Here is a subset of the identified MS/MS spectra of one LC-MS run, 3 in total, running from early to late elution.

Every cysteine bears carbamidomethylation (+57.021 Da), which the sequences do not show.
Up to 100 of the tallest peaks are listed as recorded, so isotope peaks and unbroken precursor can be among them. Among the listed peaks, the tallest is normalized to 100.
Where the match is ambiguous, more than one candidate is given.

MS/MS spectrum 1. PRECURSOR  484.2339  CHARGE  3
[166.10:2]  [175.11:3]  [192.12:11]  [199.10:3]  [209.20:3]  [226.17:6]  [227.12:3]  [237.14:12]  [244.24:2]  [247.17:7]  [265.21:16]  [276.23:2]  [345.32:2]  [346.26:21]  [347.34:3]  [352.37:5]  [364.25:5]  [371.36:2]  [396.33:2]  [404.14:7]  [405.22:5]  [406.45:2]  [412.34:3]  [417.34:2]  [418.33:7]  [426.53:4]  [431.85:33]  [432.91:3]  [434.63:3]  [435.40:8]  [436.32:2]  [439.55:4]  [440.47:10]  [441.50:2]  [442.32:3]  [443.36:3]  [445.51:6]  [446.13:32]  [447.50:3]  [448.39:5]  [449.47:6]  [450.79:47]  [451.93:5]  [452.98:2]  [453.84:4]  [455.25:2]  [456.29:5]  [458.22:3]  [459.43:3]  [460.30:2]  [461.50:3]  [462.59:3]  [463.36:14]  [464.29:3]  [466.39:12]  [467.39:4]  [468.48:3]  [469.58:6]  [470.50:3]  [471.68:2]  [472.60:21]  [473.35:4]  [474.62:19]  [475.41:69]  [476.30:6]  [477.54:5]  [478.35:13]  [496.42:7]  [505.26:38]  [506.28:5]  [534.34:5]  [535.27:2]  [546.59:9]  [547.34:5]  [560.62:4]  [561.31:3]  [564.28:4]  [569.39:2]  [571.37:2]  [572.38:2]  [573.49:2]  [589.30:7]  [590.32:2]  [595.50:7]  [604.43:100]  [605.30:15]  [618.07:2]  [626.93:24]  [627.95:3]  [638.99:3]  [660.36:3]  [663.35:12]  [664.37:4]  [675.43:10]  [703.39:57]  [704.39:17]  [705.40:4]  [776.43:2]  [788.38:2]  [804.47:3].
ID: DKSEEAKEEVMR
Reliability: confident
Theoretical neutral mass: 1449.6770 Da
Matched intensity: 25%
Ions assigned:
- 175.11: y1
- 534.34: y4
- 663.35: y5
- 431.85: y7++
- 604.43: y10++
- 446.13: y11+++
- 589.30: b5
- 660.36: b6
- 788.38: b7
- 478.35: parent-H2O+++
- 535.27: y4 M+1
- 590.32: b5 M+1
- 664.37: y5 M+1

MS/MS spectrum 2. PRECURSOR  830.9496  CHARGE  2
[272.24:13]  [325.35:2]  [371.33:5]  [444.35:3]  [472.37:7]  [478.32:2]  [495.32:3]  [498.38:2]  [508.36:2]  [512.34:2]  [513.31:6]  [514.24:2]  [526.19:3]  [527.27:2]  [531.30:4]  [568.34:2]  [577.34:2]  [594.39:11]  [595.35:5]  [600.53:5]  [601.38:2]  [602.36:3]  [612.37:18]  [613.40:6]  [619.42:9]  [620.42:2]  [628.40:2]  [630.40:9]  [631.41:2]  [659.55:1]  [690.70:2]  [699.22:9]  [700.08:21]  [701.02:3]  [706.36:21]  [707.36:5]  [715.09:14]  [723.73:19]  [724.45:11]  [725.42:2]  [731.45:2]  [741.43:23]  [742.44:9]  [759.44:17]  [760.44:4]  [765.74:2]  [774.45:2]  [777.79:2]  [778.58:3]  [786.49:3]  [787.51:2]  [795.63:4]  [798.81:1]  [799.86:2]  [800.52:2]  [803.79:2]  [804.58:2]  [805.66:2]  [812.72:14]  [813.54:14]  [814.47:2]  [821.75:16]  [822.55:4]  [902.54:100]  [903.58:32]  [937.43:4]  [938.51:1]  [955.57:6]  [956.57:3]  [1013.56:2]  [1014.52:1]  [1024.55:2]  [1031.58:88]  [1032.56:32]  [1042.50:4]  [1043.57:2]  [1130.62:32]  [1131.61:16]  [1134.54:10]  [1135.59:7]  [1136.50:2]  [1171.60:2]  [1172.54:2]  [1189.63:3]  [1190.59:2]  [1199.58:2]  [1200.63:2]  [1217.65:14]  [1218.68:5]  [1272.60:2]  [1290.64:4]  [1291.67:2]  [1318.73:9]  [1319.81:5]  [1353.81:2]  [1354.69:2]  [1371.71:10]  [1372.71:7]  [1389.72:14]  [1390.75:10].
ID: LTQTSVEPVSFTVPR
Reliability: confident
Theoretical neutral mass: 1659.8832 Da
Matched intensity: 72%
Ions assigned:
- 272.24: y2
- 371.33: y3
- 472.37: y4
- 619.42: y5
- 706.36: y6
- 902.54: y8
- 1031.58: y9
- 1130.62: y10
- 1217.65: y11
- 1318.73: y12
- 444.35: b4
- 531.30: b5
- 630.40: b6
- 759.44: b7
- 955.57: b9
- 1042.50: b10
- 1189.63: b11
- 1290.64: b12
- 1389.72: b13
- 1013.56: y9-H2O
- 1199.58: y11-H2O
- 715.09: y13-H2O++
- 513.31: b5-H2O
- 612.37: b6-H2O
- 741.43: b7-H2O
- 937.43: b9-H2O
- 1171.60: b11-H2O
- 1371.71: b13-H2O
- 731.45: a7
- 821.75: parent-H2O++
- 620.42: y5 M+1
- 631.41: b6 M+1
- 707.36: y6 M+1
- 742.44: b7-H2O M+1
- 760.44: b7 M+1
- 903.58: y8 M+1
- 956.57: b9 M+1
- 1032.56: y9 M+1
- 1043.57: b10 M+1
- 1131.61: y10 M+1
- 1190.59: b11 M+1
- 1218.68: y11 M+1
- 1291.67: b12 M+1
- 1319.81: y12 M+1
- 1390.75: b13 M+1

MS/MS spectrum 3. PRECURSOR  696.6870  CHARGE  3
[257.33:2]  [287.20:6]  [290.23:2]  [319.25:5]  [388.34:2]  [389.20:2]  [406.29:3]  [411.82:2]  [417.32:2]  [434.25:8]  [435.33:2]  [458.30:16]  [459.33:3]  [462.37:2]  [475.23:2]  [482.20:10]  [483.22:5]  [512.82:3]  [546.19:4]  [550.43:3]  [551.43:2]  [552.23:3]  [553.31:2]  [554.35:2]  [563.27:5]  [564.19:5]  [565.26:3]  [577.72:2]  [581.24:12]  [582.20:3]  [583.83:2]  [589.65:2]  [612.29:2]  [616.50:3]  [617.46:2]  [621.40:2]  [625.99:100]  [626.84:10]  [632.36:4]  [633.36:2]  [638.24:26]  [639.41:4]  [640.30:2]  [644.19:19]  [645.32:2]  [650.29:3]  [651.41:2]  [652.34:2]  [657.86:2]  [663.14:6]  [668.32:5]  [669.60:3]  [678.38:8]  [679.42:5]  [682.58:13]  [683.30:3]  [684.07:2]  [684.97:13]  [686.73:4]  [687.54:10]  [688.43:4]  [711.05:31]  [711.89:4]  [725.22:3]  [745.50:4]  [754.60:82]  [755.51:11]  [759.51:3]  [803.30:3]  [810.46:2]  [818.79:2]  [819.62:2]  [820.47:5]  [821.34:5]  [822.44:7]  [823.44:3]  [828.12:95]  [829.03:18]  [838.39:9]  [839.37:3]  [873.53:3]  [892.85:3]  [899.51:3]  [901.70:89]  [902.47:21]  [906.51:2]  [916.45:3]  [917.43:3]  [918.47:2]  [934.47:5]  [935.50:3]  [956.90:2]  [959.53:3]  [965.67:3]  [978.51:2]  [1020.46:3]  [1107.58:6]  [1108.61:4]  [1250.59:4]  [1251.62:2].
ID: TGQFFSGIPETTPIHSVNR
Reliability: confident
Theoretical neutral mass: 2087.0436 Da
Matched intensity: 64%
Ions assigned:
- 388.34: y3
- 475.23: y4
- 612.29: y5
- 822.44: y7
- 512.82: y9++
- 1250.59: y11
- 625.99: y11++
- 711.05: y13++
- 754.60: y14++
- 828.12: y15++
- 901.70: y16++
- 965.67: y17++
- 644.19: y17+++
- 287.20: b3
- 434.25: b4
- 581.24: b5
- 668.32: b6
- 725.22: b7
- 838.39: b8
- 458.30: y4-NH3
- 563.27: b5-H2O
- 564.19: b5-NH3
- 650.29: b6-H2O
- 917.43: b9-H2O
- 682.58: y12++ or b13++
- 435.33: b4 M+1
- 582.20: b5 M+1
- 823.44: y7 M+1
- 839.37: b8 M+1
- 1251.62: y11 M+1

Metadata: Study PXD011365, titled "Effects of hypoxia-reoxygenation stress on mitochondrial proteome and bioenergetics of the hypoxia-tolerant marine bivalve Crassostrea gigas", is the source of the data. Sampled organism(s): Magallana gigas. Sample details: material: gill mitochondria; extract: phosphoprotein-enriched mitochondrial proteins. The sample was digested using trypsin. Fragmentation was carried out by CID. The fragment scans are low resolution (about ±0.5 m/z).